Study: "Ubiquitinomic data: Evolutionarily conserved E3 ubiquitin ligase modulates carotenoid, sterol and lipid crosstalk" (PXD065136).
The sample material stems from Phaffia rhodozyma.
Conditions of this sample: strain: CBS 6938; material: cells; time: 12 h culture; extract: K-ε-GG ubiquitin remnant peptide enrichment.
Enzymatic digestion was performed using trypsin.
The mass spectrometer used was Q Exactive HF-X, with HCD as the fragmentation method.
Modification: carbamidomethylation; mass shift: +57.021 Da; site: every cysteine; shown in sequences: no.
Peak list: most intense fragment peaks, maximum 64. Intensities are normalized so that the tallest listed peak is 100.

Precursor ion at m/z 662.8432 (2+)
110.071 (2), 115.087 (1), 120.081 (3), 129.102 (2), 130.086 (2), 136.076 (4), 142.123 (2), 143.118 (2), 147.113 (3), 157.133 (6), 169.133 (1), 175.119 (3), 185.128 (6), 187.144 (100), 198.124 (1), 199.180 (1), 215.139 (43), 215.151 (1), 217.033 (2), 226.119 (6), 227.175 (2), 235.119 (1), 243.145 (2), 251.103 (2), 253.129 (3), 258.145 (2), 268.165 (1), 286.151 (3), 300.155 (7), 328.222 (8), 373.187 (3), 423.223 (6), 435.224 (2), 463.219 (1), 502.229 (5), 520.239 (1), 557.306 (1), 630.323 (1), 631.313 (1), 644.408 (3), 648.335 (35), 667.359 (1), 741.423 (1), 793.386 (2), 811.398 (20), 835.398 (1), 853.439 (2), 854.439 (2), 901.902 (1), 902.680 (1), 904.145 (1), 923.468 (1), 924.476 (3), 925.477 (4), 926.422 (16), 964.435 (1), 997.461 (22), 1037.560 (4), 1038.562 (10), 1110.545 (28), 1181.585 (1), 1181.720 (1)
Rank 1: TILADYPQFEK
How sure: 99%
Elemental formula: C62H93N13O19 | Explained intensity: 83% | Bond coverage: 7 of 10 | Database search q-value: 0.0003 | Source protein: 60S acidic ribosomal protein P0 (A0A0F7SKR3) | Protein positions: 65-75 | Protein's organism: Phaffia rhodozyma | Precursor neutral mass: 1323.672 Da
Fragment assignments: 120.081 = immonium F, 129.102 = y1-18, 130.086 = y1-17, 136.076 = immonium Y, 147.113 = y1, 157.133 = int. LA-28, 185.128 = int. LA, 187.144 = a2, 198.124 = int. PQ-28, 199.180 = int. IL-28, 215.139 = b2, 226.119 = int. PQ, 227.175 = int. IL, 258.145 = y2-18, 300.155 = int. LAD, 328.222 = b3, 373.187 = int. PQF, 423.223 = y3, 463.219 = int. LADY, 502.229 = int. PQFE, 630.323 = y5-18, 631.313 = y5-17, 648.335 = y5, 793.386 = y6-18, 811.398 = y6, 926.422 = y7, 997.461 = y8, 1110.545 = y9